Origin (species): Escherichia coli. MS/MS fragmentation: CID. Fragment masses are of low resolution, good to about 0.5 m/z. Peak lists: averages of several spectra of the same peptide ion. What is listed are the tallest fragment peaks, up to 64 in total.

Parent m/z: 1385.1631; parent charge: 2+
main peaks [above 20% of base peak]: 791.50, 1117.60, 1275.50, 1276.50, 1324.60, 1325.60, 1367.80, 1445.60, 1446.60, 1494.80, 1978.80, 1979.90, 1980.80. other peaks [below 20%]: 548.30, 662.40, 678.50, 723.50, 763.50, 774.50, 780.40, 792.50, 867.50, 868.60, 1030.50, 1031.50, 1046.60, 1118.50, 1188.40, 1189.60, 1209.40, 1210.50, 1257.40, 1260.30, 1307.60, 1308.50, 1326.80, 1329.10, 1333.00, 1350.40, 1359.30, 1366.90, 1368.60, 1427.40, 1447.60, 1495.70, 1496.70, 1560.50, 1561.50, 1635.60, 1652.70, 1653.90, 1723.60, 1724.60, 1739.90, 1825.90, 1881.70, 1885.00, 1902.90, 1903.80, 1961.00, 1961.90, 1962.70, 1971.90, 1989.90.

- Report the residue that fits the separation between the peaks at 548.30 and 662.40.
  The match is asparagine (N): gap 114.10, residue mass 114.04.

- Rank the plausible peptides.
  LHLIANEPGTYDGISASYSGPGFSGMK
Posterior probability: 99%

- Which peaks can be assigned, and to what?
  b5 548.30, b6 662.40, y7 or y15(2+) 723.50, a7 763.50, b7-17 774.50, y8 780.40, b7 791.50, b7+i 792.50, y9 867.50, y9+i 868.60, y10 1030.50, y10+i 1031.50, b10 1046.60, y11 1117.60, y11+i 1118.50, y12 1188.40, y12+i 1189.60, b11 1209.40, b11+i 1210.50, y13-18 1257.40, y25(2+) 1260.30, y13 1275.50, y13+i 1276.50, b12-17 1307.60, b12-17+i 1308.50, b12 1324.60, b12+i 1325.60, y15 1445.60, y15+i 1446.60, b14 1494.80, b14+i 1495.70, y16 1560.50, y16+i 1561.50, b16-17 1635.60, b16 1652.70, y17 1723.60, y17+i 1724.60, b17 1739.90, y19 1881.70, b18-18 1885.00, b18 1902.90, b18+i 1903.80, b19-18 1971.90, y20 1978.80, y20+i 1979.90, b19 1989.90

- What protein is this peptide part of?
  Cytochrome bo(3) ubiquinol oxidase subunit 2 (cyoA, P0ABJ1), residues 193 to 219.

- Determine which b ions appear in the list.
  b5, b6, b7, b10, b11, b12, b14, b16, b17, b18 and b19.

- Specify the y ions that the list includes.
  y8, y9, y10, y11, y12, y13, y15, y16, y17, y19, y20 and y25.